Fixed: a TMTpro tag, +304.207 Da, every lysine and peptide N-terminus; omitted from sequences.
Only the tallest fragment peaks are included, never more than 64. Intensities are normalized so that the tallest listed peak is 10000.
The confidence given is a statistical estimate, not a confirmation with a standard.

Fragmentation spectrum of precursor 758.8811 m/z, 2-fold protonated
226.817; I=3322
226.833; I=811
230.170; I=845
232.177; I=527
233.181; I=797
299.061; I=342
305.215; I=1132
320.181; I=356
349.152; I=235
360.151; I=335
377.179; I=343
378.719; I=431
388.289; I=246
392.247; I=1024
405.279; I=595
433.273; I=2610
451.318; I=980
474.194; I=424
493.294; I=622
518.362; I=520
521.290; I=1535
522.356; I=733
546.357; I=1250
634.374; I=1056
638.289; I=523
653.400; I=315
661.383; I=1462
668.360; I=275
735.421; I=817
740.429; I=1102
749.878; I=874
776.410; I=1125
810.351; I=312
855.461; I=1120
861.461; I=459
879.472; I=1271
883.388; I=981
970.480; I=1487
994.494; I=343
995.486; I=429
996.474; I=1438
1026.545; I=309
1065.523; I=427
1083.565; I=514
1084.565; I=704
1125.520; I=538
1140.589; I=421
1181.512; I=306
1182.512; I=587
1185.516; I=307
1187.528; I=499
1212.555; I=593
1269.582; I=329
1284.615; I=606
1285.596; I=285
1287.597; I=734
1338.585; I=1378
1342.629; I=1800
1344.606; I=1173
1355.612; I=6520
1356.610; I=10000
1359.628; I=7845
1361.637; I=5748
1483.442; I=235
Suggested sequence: SELTGSFNSDR
Confidence: secure, 99%
Molecular formula: C57[13C]7H102N16[15N]2O24
Calculated monoisotopic mass: 1515.7490 Da
Error: -0.9 ppm
Protein's organism: Bdellovibrio bacteriovorus
Residues whose order the peaks leave open: G5-S6, S9-R11
Identified fragments: 305.22 -> whole tag; 360.15 -> y3-NH3; 377.18 -> y3; 392.25 -> b1; 474.19 -> y4-NH3; 493.29 -> a2; 521.29 -> b2; 634.37 -> b3; 638.29 -> y5; 735.42 -> b4; 749.88 -> prec-H2O++; 861.46 -> b6-H2O; 879.47 -> b6; 883.39 -> y8; 996.47 -> y9; 1026.55 -> b7; 1125.52 -> y10; 1140.59 -> b8

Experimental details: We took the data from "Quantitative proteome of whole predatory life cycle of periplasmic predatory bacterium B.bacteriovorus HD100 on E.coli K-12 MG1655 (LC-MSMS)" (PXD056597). The biological source of the sample is Bdellovibrio bacteriovorus HD100. Experimental condition: strain: HD100 and K-12 MG1655; material: cell pellet; genotype: wild type; medium: Ca/HEPES buffer. Protease for the digest: trypsin. Instrument = Orbitrap Fusion Lumos.